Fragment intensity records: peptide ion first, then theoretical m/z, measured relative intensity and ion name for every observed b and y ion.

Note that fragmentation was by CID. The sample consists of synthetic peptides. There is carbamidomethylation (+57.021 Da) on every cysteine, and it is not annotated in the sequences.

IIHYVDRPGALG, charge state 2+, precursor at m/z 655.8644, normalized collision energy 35
MZ=1084.5535|INT=5 y10
MZ=947.4945|INT=28 y9
MZ=897.4941|INT=8 b7
MZ=784.4312|INT=18 y8
MZ=741.3930|INT=3 b6
MZ=685.3628|INT=9 y7
MZ=626.3661|INT=7 b5
MZ=618.3484|INT=10 b11^2+
MZ=599.3224|INT=6 y11^2+
MZ=570.3358|INT=6 y6
MZ=561.8063|INT=6 b10^2+
MZ=542.7803|INT=100 y10^2+
MZ=527.2977|INT=7 b4
MZ=526.2878|INT=1 b9^2+
MZ=414.2347|INT=5 y5
MZ=364.2343|INT=11 b3

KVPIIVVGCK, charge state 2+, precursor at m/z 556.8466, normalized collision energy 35
MZ=984.5911|INT=11 y9
MZ=885.5226|INT=100 y8
MZ=788.4698|INT=1 y7
MZ=749.5284|INT=1 b7
MZ=675.3858|INT=6 y6
MZ=562.3018|INT=2 y5
MZ=492.7992|INT=15 y9^2+
MZ=463.2333|INT=3 y4
MZ=443.2650|INT=21 y8^2+
MZ=364.1649|INT=3 y3
MZ=228.1707|INT=11 b2

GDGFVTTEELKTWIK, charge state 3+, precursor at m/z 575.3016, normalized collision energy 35
MZ=833.9380|INT=1 y14^2+
MZ=789.3959|INT=2 b14^2+
MZ=776.4245|INT=25 y13^2+
MZ=747.9138|INT=3 y12^2+
MZ=732.8539|INT=3 b13^2+
MZ=675.4188|INT=26 y5
MZ=674.3796|INT=100 y11^2+
MZ=624.8453|INT=31 y10^2+
MZ=547.3239|INT=5 y4
MZ=523.7977|INT=2 y8^2+
MZ=476.2140|INT=4 b5
MZ=459.2764|INT=3 y7^2+
MZ=446.2762|INT=1 y3
MZ=394.7551|INT=1 y6^2+
MZ=377.1456|INT=3 b4
MZ=274.1656|INT=2 y4^2+

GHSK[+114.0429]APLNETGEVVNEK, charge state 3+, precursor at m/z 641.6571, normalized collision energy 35
MZ=1399.7063|INT=1 y13
MZ=1328.6692|INT=3 y12
MZ=1231.6165|INT=1 y11
MZ=1118.5323|INT=15 y10
MZ=1048.5171|INT=4 b9
MZ=1004.4895|INT=22 y9
MZ=933.4713|INT=1 y16^2+
MZ=919.4744|INT=7 b8
MZ=888.9292|INT=9 b16^2+
MZ=875.4469|INT=67 y8
MZ=864.9418|INT=53 y15^2+
MZ=824.4079|INT=9 b15^2+
MZ=821.4258|INT=17 y14^2+
MZ=805.4315|INT=26 b7
MZ=774.3992|INT=100 y7
MZ=767.3864|INT=27 b14^2+
MZ=717.3777|INT=48 y6
MZ=700.3568|INT=9 y13^2+
MZ=692.3475|INT=5 b6
MZ=668.3180|INT=20 b12^2+
MZ=664.8383|INT=31 y12^2+
MZ=616.3119|INT=13 y11^2+
MZ=603.7968|INT=39 b11^2+
MZ=595.2947|INT=44 b5
MZ=588.3351|INT=39 y5
MZ=575.2860|INT=60 b10^2+
MZ=559.7698|INT=19 y10^2+
MZ=524.7621|INT=48 b9^2+
MZ=524.2576|INT=6 b4
MZ=502.7484|INT=10 y9^2+
MZ=489.2667|INT=38 y4
MZ=460.2408|INT=16 b8^2+
MZ=438.2271|INT=7 y8^2+
MZ=403.2194|INT=21 b7^2+
MZ=390.1983|INT=36 y3
MZ=387.7032|INT=3 y7^2+
MZ=359.1925|INT=1 y6^2+
MZ=346.6774|INT=2 b6^2+
MZ=298.1510|INT=2 b5^2+
MZ=282.1197|INT=3 b3
MZ=276.1554|INT=4 y2
MZ=262.6324|INT=1 b4^2+
MZ=245.1370|INT=2 y4^2+
MZ=195.0876|INT=8 b2

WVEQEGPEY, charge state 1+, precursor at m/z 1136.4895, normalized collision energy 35
MZ=955.4156|INT=96 b8
MZ=950.4102|INT=5 y8
MZ=851.3417|INT=46 y7
MZ=826.3730|INT=4 b7
MZ=729.3203|INT=70 b6
MZ=722.2991|INT=55 y6
MZ=672.2988|INT=100 b5
MZ=594.2406|INT=28 y5
MZ=543.2562|INT=18 b4
MZ=465.1980|INT=16 y4
MZ=415.1976|INT=4 b3
MZ=408.1765|INT=16 y3

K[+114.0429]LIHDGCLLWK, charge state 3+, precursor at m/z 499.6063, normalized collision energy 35
MZ=1164.6194|INT=4 b9
MZ=1141.5823|INT=1 y9
MZ=1051.5353|INT=2 b8
MZ=1028.4982|INT=3 y8
MZ=938.4512|INT=2 b7
MZ=891.4393|INT=32 y7
MZ=778.4206|INT=5 b6
MZ=776.4124|INT=27 y6
MZ=721.3992|INT=11 b5
MZ=719.3909|INT=14 y5
MZ=675.8530|INT=32 b10^2+
MZ=627.8368|INT=36 y10^2+
MZ=606.3722|INT=12 b4
MZ=582.8134|INT=27 b9^2+
MZ=571.2948|INT=100 y9^2+
MZ=559.3602|INT=23 y4
MZ=526.2713|INT=26 b8^2+
MZ=514.7527|INT=27 y8^2+
MZ=469.7293|INT=26 b7^2+
MZ=469.3133|INT=32 b3
MZ=446.2762|INT=36 y3
MZ=389.7140|INT=14 b6^2+
MZ=388.7098|INT=5 y6^2+
MZ=361.2032|INT=30 b5^2+
MZ=360.1991|INT=5 y5^2+
MZ=356.2292|INT=19 b2
MZ=333.1921|INT=42 y2
MZ=303.6897|INT=29 b4^2+
MZ=280.1837|INT=3 y4^2+
MZ=235.1603|INT=2 b3^2+
MZ=223.6417|INT=2 y3^2+
MZ=147.1128|INT=5 y1

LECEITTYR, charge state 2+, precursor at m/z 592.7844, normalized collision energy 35
MZ=1071.4775|INT=26 y8
MZ=1010.4500|INT=2 b8
MZ=942.4349|INT=8 y7
MZ=847.3866|INT=1 b7
MZ=782.4043|INT=3 y6
MZ=746.3389|INT=13 b6
MZ=653.3617|INT=5 y5
MZ=540.2776|INT=15 y4
MZ=536.2424|INT=100 y8^2+
MZ=532.2072|INT=6 b4
MZ=471.7211|INT=27 y7^2+
MZ=439.2299|INT=5 y3
MZ=403.1646|INT=8 b3
MZ=391.7058|INT=3 y6^2+
MZ=338.1823|INT=6 y2
MZ=327.1845|INT=3 y5^2+
MZ=270.6425|INT=2 y4^2+
MZ=243.1339|INT=32 b2
MZ=175.1190|INT=1 y1

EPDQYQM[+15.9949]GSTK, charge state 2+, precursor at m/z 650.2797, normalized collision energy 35
MZ=1073.4568|INT=2 y9
MZ=958.4299|INT=5 y8
MZ=830.3713|INT=63 y7
MZ=667.3079|INT=100 y6
MZ=633.2515|INT=37 b5
MZ=585.7584|INT=10 y10^2+
MZ=539.2494|INT=98 y5
MZ=537.2321|INT=29 y9^2+
MZ=479.7186|INT=22 y8^2+
MZ=470.1881|INT=7 b4
MZ=392.2140|INT=66 y4
MZ=335.1925|INT=15 y3
MZ=248.1605|INT=24 y2

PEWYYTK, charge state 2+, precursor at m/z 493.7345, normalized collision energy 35
MZ=889.4091|INT=24 y6
MZ=840.3563|INT=4 b6
MZ=760.3665|INT=100 y5
MZ=739.3086|INT=4 b5
MZ=576.2453|INT=4 b4
MZ=574.2871|INT=15 y4
MZ=413.1819|INT=8 b3
MZ=411.2238|INT=8 y3
MZ=248.1605|INT=4 y2
MZ=227.1026|INT=26 b2
MZ=147.1128|INT=2 y1

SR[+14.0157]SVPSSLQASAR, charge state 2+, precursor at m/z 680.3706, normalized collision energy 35
MZ=1185.6222|INT=18 b12
MZ=1114.5851|INT=6 b11
MZ=1102.5851|INT=42 y11
MZ=1027.5531|INT=11 b10
MZ=1015.5531|INT=23 y10
MZ=956.5160|INT=15 b9
MZ=916.4847|INT=100 y9
MZ=828.4574|INT=10 b8
MZ=819.4319|INT=6 y8
MZ=732.3999|INT=4 y7
MZ=715.3734|INT=7 b7
MZ=645.3679|INT=6 y6
MZ=636.8546|INT=3 y12^2+
MZ=628.3413|INT=15 b6
MZ=593.3148|INT=3 b12^2+
MZ=557.7962|INT=10 b11^2+
MZ=551.7962|INT=1 y11^2+
MZ=541.3093|INT=6 b5
MZ=532.2838|INT=6 y5
MZ=514.2802|INT=6 b10^2+
MZ=508.2802|INT=1 y10^2+
MZ=478.7616|INT=2 b9^2+
MZ=458.7460|INT=7 y9^2+
MZ=444.2565|INT=10 b4
MZ=414.7323|INT=6 b8^2+
MZ=404.2252|INT=4 y4
MZ=366.7036|INT=2 y7^2+
MZ=345.1881|INT=6 b3
MZ=333.1881|INT=3 y3
MZ=314.6743|INT=1 b6^2+
MZ=258.1561|INT=4 b2
MZ=246.1561|INT=2 y2

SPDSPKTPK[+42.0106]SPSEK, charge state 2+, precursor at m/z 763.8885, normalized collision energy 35
MZ=1380.6642|INT=10 b13
MZ=1342.6849|INT=5 y12
MZ=1251.6216|INT=4 b12
MZ=1227.6580|INT=14 y11
MZ=1164.5895|INT=2 b11
MZ=1140.6259|INT=50 y10
MZ=1067.5367|INT=39 b10
MZ=1043.5731|INT=10 y9
MZ=980.5048|INT=21 b9
MZ=915.4782|INT=43 y8
MZ=814.4305|INT=100 y7
MZ=810.3992|INT=10 b8
MZ=720.3724|INT=15 y13^2+
MZ=717.3777|INT=17 y6
MZ=713.3464|INT=22 b7
MZ=690.8357|INT=6 b13^2+
MZ=671.8461|INT=46 y12^2+
MZ=626.3144|INT=3 b12^2+
MZ=614.3326|INT=79 y11^2+
MZ=612.2988|INT=12 b6
MZ=582.7984|INT=2 b11^2+
MZ=570.8166|INT=18 y10^2+
MZ=547.2722|INT=24 y5
MZ=534.2720|INT=2 b10^2+
MZ=522.2902|INT=14 y9^2+
MZ=484.2038|INT=2 b5
MZ=460.2402|INT=37 y4
MZ=458.2427|INT=2 y8^2+
MZ=407.7189|INT=1 y7^2+
MZ=387.1510|INT=11 b4
MZ=363.1874|INT=5 y3
MZ=357.1768|INT=1 b7^2+
MZ=300.1190|INT=8 b3
MZ=276.1554|INT=3 y2

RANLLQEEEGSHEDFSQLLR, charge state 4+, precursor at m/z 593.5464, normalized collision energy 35
MZ=1042.4875|INT=3 b18^2+
MZ=1007.5156|INT=1 y8
MZ=985.9456|INT=16 b17^2+
MZ=954.5003|INT=2 b8
MZ=921.9163|INT=6 b16^2+
MZ=902.4108|INT=98 y15^2+
MZ=878.4730|INT=42 y7
MZ=838.3815|INT=100 y14^2+
MZ=825.4577|INT=8 b7
MZ=804.8661|INT=50 b14^2+
MZ=773.8602|INT=54 y13^2+
MZ=763.4461|INT=6 y6
MZ=747.3526|INT=4 b13^2+
MZ=733.0222|INT=9 b19^3+
MZ=715.3467|INT=3 y18^3+
MZ=709.3389|INT=52 y12^2+
MZ=696.4152|INT=30 b6
MZ=695.3275|INT=24 b18^3+
MZ=682.8313|INT=6 b12^2+
MZ=677.3323|INT=2 y17^3+
MZ=657.6328|INT=8 b17^3+
MZ=644.8177|INT=46 y11^2+
MZ=639.6377|INT=4 y16^3+
MZ=616.3777|INT=27 y5
MZ=614.9466|INT=27 b16^3+
MZ=614.3018|INT=2 b11^2+
MZ=601.9430|INT=23 y15^3+
MZ=585.9359|INT=3 b15^3+
MZ=572.7909|INT=5 y9^2+
MZ=570.7858|INT=6 b10^2+
MZ=568.3566|INT=50 b5
MZ=559.2568|INT=15 y14^3+
MZ=542.2751|INT=13 b9^2+
MZ=536.9131|INT=11 b14^3+
MZ=529.3456|INT=24 y4
MZ=516.2426|INT=8 y13^3+
MZ=504.2614|INT=4 y8^2+
MZ=498.5708|INT=2 b13^3+
MZ=477.7538|INT=20 b8^2+
MZ=473.2284|INT=3 y12^3+
MZ=455.2725|INT=71 b4
MZ=413.2325|INT=14 b7^2+
MZ=401.2871|INT=25 y3
MZ=382.2267|INT=7 y6^2+
MZ=348.7112|INT=20 b6^2+
MZ=342.1884|INT=5 b3
MZ=308.6925|INT=9 y5^2+
MZ=288.2030|INT=16 y2
MZ=284.6819|INT=27 b5^2+
MZ=265.1765|INT=2 y4^2+
MZ=201.1472|INT=1 y3^2+
MZ=175.1190|INT=2 y1

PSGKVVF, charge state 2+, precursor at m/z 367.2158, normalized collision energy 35
MZ=636.3715|INT=63 y6
MZ=568.3453|INT=100 b6
MZ=549.3395|INT=46 y5
MZ=492.3181|INT=1 y4
MZ=469.2769|INT=15 b5
MZ=370.2085|INT=4 b4
MZ=318.6894|INT=1 y6^2+
MZ=284.6763|INT=77 b6^2+
MZ=275.1734|INT=3 y5^2+
MZ=265.1547|INT=12 y2
MZ=242.1135|INT=2 b3
MZ=235.1421|INT=2 b5^2+
MZ=185.0921|INT=15 b2
MZ=166.0863|INT=75 y1